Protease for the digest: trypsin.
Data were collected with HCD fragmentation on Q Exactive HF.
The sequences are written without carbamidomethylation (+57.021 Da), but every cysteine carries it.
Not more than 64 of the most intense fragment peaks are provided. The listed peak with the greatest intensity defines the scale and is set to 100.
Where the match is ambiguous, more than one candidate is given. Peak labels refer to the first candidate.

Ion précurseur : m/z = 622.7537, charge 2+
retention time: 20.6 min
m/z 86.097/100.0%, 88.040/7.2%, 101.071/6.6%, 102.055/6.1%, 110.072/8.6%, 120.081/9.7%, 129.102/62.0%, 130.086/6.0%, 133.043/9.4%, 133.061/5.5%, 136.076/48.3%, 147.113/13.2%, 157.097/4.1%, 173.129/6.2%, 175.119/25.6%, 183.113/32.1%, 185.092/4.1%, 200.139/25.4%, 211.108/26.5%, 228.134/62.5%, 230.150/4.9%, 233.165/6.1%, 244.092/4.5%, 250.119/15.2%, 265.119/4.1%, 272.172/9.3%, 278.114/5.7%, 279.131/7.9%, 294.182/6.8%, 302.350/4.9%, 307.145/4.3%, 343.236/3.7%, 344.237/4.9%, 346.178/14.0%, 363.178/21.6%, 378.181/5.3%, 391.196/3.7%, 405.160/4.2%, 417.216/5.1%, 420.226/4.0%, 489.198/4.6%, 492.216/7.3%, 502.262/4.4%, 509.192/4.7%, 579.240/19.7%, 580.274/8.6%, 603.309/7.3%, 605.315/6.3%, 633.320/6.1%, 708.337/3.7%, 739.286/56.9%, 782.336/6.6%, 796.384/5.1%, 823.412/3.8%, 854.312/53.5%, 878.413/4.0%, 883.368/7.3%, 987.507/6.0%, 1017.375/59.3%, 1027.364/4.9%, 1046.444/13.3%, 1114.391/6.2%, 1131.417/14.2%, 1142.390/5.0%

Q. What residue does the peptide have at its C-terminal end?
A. The residue is arginine (R).

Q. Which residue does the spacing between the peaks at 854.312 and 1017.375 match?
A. Observed difference: 163.063. Matching residue: tyrosine (Y). Residue mass: 163.063.

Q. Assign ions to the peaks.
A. {"175.119": "y1 +R", "363.178": "y3 +GM", "739.286": "y6 +CSE", "854.312": "y7 +D", "1017.375": "y8 +Y", "509.192": "y8^2", "1131.417": "y9 +N", "228.134": "b2 +LN", "391.196": "b3 +Y", "1114.391": "y9-NH3", "211.108": "b2-NH3", "489.198": "b4-NH3", "200.139": "a2", "250.119": "internal NY-CO", "278.114": "internal NY", "86.097": "Imm-L/I", "88.040": "Imm-D", "102.055": "Imm-E", "133.043": "Imm-C(cam)", "136.076": "Imm-Y"}

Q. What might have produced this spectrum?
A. LNYDCSEGMR
Estimated probability: 99%
Likely interfering peptide: KSSSSGVSGTPSSLTTEPR, charge 3, m/z 622.32; its peaks: y2 272.172, y4 502.262, y5 603.309, b7 633.320, y9 987.507